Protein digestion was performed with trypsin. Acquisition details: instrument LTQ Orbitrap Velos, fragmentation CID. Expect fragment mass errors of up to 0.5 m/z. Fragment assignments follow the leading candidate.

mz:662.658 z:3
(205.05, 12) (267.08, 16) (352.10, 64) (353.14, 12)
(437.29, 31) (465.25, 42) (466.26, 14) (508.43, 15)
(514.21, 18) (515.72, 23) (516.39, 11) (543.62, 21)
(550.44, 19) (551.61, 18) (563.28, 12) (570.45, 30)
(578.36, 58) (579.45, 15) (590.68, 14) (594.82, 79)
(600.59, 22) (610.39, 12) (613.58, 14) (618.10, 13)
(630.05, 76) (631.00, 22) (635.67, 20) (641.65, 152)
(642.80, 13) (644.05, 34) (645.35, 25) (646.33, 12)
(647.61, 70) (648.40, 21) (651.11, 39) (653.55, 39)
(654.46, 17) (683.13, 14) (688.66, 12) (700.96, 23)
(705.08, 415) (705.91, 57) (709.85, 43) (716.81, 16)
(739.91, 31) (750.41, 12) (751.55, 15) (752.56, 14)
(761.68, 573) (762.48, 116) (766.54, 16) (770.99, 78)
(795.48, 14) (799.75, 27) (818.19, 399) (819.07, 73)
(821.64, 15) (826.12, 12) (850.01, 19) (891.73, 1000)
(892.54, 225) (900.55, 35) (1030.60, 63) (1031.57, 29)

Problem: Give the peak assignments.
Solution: 891.73 (y15^2), 761.68 (y13^2), 705.08 (y12^2), 818.19 (y14^2), 647.61 (y11^2), 352.10 (b3), 578.36 (b5), 465.25 (b4), 437.29 (a4), 579.45 (b5+i), 466.26 (b4+i), 353.14 (b3+i)

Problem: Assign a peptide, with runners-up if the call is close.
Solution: GM(+15.99)FLIDNQEAIKNEYGK, probability 99%

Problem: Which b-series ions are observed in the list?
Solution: b3, b4 and b5.

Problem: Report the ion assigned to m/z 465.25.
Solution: The identity of the m/z 465.25 peak is b4: the first 4 residues (GMFL), charge 1+.